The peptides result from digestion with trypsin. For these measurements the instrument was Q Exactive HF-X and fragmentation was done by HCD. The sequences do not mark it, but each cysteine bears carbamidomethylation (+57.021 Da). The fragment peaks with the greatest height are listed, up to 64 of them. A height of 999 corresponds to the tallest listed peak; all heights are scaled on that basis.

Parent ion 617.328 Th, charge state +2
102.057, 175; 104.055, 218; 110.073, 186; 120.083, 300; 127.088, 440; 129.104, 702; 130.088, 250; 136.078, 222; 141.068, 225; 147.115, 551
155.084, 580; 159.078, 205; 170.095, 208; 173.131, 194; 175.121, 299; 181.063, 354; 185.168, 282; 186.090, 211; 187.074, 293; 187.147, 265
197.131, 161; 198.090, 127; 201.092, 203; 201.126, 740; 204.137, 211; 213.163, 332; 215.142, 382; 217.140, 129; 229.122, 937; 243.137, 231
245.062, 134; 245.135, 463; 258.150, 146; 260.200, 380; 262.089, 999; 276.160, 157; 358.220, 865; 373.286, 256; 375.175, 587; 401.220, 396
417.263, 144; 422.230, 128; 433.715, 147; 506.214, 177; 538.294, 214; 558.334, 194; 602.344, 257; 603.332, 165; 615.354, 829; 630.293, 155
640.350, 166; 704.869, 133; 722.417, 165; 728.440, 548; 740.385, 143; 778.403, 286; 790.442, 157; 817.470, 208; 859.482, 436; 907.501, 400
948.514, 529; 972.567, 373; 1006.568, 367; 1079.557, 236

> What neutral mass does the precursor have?
1232.641 Da; that is (m/z − 1.00728) times 2.

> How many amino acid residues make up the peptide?
Number of residues: 12.

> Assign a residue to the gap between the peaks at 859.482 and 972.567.
The gap is 113.085, which matches leucine or isoleucine (L/I), residue mass 113.084.

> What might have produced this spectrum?
NM(ox)LMIGPTGVGK
Est. probability: 99%
Other possibilities: none

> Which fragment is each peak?
104.06 is imm. M, 129.10 is y1-H2O, 130.09 is y1-NH3, 147.12 is y1, 198.09 is b2-CH4SO, 204.14 is y2, 245.06 is b2-NH3, 258.15 is internal-TGV, 262.09 is b2, 358.22 is internal-LMI, 375.18 is b3, 506.21 is b4, 558.33 is y6, 615.35 is y7, 728.44 is y8, 859.48 is y9, 972.57 is y10
Likely also present: VEVGQAIYVEK, 2+, precursor 617.85. Ions: 229.12 is b2, 276.16 is y2, 538.29 is y4, 722.42 is y6, 907.50 is y8, 1006.57 is y9